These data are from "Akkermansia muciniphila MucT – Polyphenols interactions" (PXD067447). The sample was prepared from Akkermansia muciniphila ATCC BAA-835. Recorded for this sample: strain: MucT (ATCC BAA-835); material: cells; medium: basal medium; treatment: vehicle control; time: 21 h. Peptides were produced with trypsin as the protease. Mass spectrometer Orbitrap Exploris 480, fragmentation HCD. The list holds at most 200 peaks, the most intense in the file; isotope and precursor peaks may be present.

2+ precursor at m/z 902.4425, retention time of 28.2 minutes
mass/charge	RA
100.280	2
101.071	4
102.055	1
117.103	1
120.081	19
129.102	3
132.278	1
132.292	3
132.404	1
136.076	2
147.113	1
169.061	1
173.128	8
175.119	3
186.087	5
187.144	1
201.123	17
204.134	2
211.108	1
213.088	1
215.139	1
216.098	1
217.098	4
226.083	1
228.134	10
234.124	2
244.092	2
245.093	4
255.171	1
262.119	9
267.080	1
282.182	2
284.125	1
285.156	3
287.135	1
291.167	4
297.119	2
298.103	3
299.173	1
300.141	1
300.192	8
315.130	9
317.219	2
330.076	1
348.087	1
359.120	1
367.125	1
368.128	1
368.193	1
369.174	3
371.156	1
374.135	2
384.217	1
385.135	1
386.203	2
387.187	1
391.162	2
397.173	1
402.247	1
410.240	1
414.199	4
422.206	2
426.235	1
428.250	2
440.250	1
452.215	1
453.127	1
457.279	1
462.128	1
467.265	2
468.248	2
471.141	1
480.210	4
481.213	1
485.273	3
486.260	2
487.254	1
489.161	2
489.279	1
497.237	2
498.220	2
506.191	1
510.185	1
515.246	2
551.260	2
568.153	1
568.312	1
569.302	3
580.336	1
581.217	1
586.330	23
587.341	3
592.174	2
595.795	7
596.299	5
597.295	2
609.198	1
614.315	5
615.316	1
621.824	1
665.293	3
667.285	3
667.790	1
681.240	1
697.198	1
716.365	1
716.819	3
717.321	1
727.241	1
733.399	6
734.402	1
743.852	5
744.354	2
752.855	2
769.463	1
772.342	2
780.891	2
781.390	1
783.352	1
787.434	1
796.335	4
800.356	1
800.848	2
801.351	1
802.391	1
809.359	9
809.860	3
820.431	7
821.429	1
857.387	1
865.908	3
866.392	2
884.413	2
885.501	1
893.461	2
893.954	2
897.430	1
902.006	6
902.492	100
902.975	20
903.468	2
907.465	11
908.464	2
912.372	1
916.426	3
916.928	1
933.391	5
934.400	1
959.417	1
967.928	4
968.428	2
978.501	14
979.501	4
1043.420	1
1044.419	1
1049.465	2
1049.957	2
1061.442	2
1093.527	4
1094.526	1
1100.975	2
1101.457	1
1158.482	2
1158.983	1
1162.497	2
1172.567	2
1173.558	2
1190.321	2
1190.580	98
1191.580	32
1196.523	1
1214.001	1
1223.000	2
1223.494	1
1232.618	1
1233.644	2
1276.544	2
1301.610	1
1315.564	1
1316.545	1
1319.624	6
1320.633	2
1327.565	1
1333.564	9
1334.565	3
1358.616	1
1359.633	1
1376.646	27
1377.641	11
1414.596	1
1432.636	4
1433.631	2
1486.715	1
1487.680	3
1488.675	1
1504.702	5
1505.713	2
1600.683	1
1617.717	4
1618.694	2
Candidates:
  SLVQGEPDASSFPSGGLR (probable)
Organism: Akkermansia muciniphila
Order not shown by the fragments: S1-L2, G15-L17
Matched peaks: 101.071 -> imm Q, 102.055 -> imm E, 120.081 -> imm F, 173.128 -> a(2), 175.119 -> y(1), 186.087 -> internal QG, 201.123 -> b(2), 213.088 -> internal PD, 228.134 -> internal VQ, 282.182 -> b(3)-H2O, 284.125 -> internal GEP, 285.156 -> internal VQG, 297.119 -> internal QGE-H2O, 300.192 -> b(3), 315.130 -> internal QGE, 371.156 -> internal PDAS, 402.247 -> y(4), 410.240 -> b(4)-H2O, 414.199 -> internal VQGE, 428.250 -> b(4), 457.279 -> a(5), 467.265 -> b(5)-H2O, 468.248 -> b(5)-NH3, 485.273 -> b(5), 489.279 -> y(5), 569.302 -> y(6)-NH3, 586.330 -> y(6), 595.795 -> y(12)++, 596.299 -> y(12)++ isotope, 614.315 -> b(6), 615.316 -> b(6) isotope, 733.399 -> y(7), 734.402 -> y(7) isotope, 743.852 -> y(15)-H2O++, 744.354 -> y(15)-H2O++ isotope, 752.855 -> y(15)++, 802.391 -> y(16)++, 820.431 -> y(8), 821.429 -> y(8) isotope, 897.430 -> b(9), 907.465 -> y(9), 908.464 -> y(9) isotope, 978.501 -> y(10), 979.501 -> y(10) isotope, 1093.527 -> y(11), 1094.526 -> y(11) isotope, 1172.567 -> y(12)-H2O, 1190.580 -> y(12), 1191.580 -> y(12) isotope, 1301.610 -> y(13)-H2O, 1319.624 -> y(13), 1320.633 -> y(13) isotope, 1376.646 -> y(14), 1377.641 -> y(14) isotope, 1487.680 -> y(15)-NH3, 1488.675 -> y(15)-NH3 isotope, 1504.702 -> y(15), 1505.713 -> y(15) isotope
Likely interfering peptide: FNEDCYCTIGQVGNTQHMNEMSGK/3 at m/z 902.71, with 147.113 -> y(1), 204.134 -> y(2), 262.119 -> b(2), 291.167 -> y(3), 391.162 -> b(3), 422.206 -> y(4), 506.191 -> b(4), 609.198 -> b(5), 665.293 -> y(6), 796.335 -> y(7), 933.391 -> y(8), 1162.497 -> y(10), 1276.544 -> y(11), 1333.564 -> y(12), 1432.636 -> y(13), 1617.717 -> y(15)